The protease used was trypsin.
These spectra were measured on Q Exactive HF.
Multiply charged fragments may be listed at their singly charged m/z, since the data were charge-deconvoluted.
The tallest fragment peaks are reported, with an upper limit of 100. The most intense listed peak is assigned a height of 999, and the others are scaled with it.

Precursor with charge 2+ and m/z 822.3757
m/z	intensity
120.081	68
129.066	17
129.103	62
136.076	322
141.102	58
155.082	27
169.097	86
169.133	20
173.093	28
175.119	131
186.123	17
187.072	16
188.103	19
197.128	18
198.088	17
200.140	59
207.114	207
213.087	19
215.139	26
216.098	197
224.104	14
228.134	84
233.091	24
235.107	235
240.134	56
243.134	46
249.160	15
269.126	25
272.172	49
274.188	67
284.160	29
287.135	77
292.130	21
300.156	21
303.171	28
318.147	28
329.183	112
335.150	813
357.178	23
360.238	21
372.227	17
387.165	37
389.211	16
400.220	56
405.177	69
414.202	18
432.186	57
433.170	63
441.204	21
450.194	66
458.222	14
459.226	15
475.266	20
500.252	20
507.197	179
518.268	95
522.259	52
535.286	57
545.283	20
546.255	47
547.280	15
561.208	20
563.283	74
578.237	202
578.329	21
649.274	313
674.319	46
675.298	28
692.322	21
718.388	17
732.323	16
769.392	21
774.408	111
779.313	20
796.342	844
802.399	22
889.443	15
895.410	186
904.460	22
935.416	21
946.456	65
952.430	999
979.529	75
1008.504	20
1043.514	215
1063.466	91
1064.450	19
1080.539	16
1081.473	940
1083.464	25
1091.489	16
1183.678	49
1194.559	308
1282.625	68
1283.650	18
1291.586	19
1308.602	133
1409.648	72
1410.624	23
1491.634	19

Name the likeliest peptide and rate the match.
YATNLEGVFAAGDC(cam)R (high, 99%)

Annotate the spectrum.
[(952.430, "y(9)"), (1081.473, "y(10)"), (796.342, "y(7)"), (335.150, "y(2)"), (136.076, "imm(Y)"), (649.274, "y(6)"), (235.107, "b(2)"), (207.114, "a(2)"), (578.237, "y(5)"), (216.098, "internal-TN"), (895.410, "y(8)"), (507.197, "y(4)"), (1308.602, "y(12)"), (175.119, "y(1)"), (329.183, "internal-TNL"), (1063.466, "y(10)-H2O"), (228.134, "internal-NL"), (287.135, "internal-ATN"), (563.283, "b(5)"), (1409.648, "y(13)"), (120.081, "imm(F)"), (450.194, "b(4)"), (433.170, "b(4)-NH3"), (200.140, "internal-NL-CO"), (535.286, "a(5)"), (432.186, "b(4)-H2O"), (400.220, "internal-ATNL"), (546.255, "b(5)-NH3"), (243.134, "internal-LE"), (674.319, "b(6)-H2O"), (173.093, "internal-AT"), (675.298, "b(6)-NH3"), (318.147, "b(3)-H2O"), (155.082, "internal-AT-H2O"), (215.139, "internal-LE-CO"), (269.126, "internal-ATN-H2O"), (357.178, "internal-NLE"), (692.322, "b(6)"), (300.156, "internal-LEG"), (779.313, "y(7)-NH3"), (561.208, "y(5)-NH3"), (188.103, "internal-TN-CO"), (1064.450, "y(10)-NH3"), (1291.586, "b(13)-H2O"), (414.202, "internal-NLEG"), (198.088, "internal-TN-H2O"), (129.066, "internal-AG"), (732.323, "b(7)-NH3"), (187.072, "internal-EG"), (458.222, "internal-TNLE")]

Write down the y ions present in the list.
y1, y2, y4, y5, y6, y7, y8, y9, y10, y12 and y13.

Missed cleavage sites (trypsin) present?
None present.

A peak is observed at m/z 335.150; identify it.
The ion at m/z 335.150 is y(2), corresponding to the last 2 residues (CR), charge 1+.